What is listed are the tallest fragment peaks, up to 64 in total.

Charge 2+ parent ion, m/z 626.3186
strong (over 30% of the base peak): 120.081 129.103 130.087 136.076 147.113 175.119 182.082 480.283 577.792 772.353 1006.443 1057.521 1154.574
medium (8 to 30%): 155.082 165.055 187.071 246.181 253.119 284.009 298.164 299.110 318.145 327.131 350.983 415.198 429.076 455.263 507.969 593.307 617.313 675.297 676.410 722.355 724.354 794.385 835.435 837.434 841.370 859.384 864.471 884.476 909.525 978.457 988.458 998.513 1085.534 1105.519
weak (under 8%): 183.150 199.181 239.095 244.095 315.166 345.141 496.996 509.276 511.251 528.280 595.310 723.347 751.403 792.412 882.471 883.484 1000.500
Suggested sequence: PPGYLEDSFVK
Match confidence: near certain, 99%
PTMs: none
Matched intensity: 60%
Bond coverage: 10 of 10
Protein: Nuclear factor 1 B-type (NFIB, O00712)
Position in protein: 204-214
Neutral mass: 1250.623 Da
Residues the ladder does not order: none
Fragment annotation: 120.081: imm F, 129.103: y1-H2O, 130.087: y1-NH3, 136.076: imm Y, 147.113: y1, 155.082: internal PG, 246.181: y2, 318.145: internal PGY, 415.198: b4, 480.283: y4, 528.280: b5, 577.792: y10++, 595.310: y5, 617.313: p-H2O++, 675.297: internal PGYLED, 724.354: y6, 772.353: b7, 837.434: y7, 841.370: b8-H2O, 859.384: b8, 978.457: a9, 1000.500: y8, 1006.443: b9, 1057.521: y9, 1105.519: b10, 1154.574: y10

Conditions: This sample is of Homo sapiens origin. Fragmentation | HCD.